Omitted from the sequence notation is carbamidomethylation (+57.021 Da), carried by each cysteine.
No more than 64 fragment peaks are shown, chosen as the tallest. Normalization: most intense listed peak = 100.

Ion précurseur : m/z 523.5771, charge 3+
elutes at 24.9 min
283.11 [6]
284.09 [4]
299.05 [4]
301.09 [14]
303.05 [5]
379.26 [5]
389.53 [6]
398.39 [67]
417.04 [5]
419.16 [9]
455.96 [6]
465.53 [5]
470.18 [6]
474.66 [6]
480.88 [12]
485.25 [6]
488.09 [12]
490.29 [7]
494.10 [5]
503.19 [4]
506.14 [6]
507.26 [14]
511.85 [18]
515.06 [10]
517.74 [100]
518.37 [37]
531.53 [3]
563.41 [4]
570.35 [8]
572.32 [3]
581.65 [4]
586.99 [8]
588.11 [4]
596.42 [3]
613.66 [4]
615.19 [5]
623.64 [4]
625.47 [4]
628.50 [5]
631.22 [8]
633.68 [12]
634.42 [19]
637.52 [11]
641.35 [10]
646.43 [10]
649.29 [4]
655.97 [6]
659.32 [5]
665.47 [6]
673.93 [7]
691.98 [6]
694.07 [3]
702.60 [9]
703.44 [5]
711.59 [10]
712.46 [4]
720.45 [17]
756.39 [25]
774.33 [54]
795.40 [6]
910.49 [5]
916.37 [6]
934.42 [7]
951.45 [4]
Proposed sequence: EGTRSGADCKQTMK (near certain)
Molecular formula: C60H105N21O24S2 | Calculated mass: 1567.7083 Da | Error: +0.8 ppm | Backbone bonds with an ion: 9 of 13 | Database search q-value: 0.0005 | Measured neutral mass: 1567.709 Da
Peak annotations:
| m/z | ion |
|---|---|
| 517.74 | p-H2O 3+ |
| 398.39 | y6 2+ |
| 774.33 | b8 |
| 756.39 | b8-H2O |
| 720.45 | y13 2+ |
| 507.26 | y4 |
| 480.88 | y13 3+ |
| 637.52 | b12-H2O 2+ |
| 646.43 | b12 2+ |
| 711.59 | y13-H2O 2+ or b13 2+ |
| 641.35 | y11 2+ or b7-H2O |
| 586.99 | b11-H2O 2+ |
| 934.42 | b9 |
| 691.98 | y12 2+ |
| 795.40 | y6 |
| 659.32 | b7 |
| 910.49 | y7 |
| 379.26 | y3 |
| 563.41 | y10 2+ |

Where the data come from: Sample species: Pogona vitticeps. Enzyme used for proteolysis: trypsin. The data come from Orbitrap Fusion Lumos. MS2 resolution: low (0.5 m/z tolerance).